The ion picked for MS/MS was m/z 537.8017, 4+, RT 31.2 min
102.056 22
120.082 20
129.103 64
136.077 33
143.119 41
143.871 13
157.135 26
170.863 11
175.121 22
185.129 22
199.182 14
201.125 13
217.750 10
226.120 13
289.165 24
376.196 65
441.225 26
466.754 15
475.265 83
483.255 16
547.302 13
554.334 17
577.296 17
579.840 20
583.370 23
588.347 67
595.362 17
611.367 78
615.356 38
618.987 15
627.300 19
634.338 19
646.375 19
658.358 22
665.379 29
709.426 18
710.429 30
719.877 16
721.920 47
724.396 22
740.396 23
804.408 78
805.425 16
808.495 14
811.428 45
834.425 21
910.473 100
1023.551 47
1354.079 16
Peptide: VIRGNAVTALENVALWHER
Confidence: 99%
Elemental formula: C95H154N30O27
Calculated mass: 2147.1600 Da
Intensity explained: 29%
Backbone bonds with an ion: 9 of 18
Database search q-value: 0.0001
Source protein: Adenylosuccinate lyase (DEACI_1631, A0A8S0W2T4)
Protein positions: 283-301
Protein's organism: Acididesulfobacillus acetoxydans
Precursor neutral mass: 2147.178 Da
Order taken from the database: V1-A6, T8-L10, E11-N12, H17-E18
Matched peaks:
  175.121 y1
  441.225 y3
  627.300 y4
  740.396 y5
  811.428 y6
  910.473 y7
  577.296 y9++
  719.877 y12++
  611.367 b6
  710.429 b7
  583.370 a6
  102.056 immonium E
Another precursor seems to contribute: RPELVEADIIVSGGR/3 at m/z 537.64, with y3 289.165, y4 376.196, y5 475.265, b5 595.362, b9 1023.551

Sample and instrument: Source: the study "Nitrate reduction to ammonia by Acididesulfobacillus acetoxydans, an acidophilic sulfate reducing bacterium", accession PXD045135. Biological source: Acididesulfobacillus acetoxydans. Cells sonicated, proteins reduced, alkylated, captured by protein aggregation capture, trypsin digested, C8 cleanup; nanoLC EASY-nLC1000 C18 50 min gradient, Orbitrap Exploris 480 DDA, MaxQuant LFQ. Sample conditions: strain: DSM 29876; material: cells; medium: anoxic basal medium with glycerol and yeast extract; time: mid-exponential phase; treatment: nitrate as electron acceptor (20 mM nitrate). Protease used: trypsin. Acquisition: HCD on Orbitrap Exploris 480.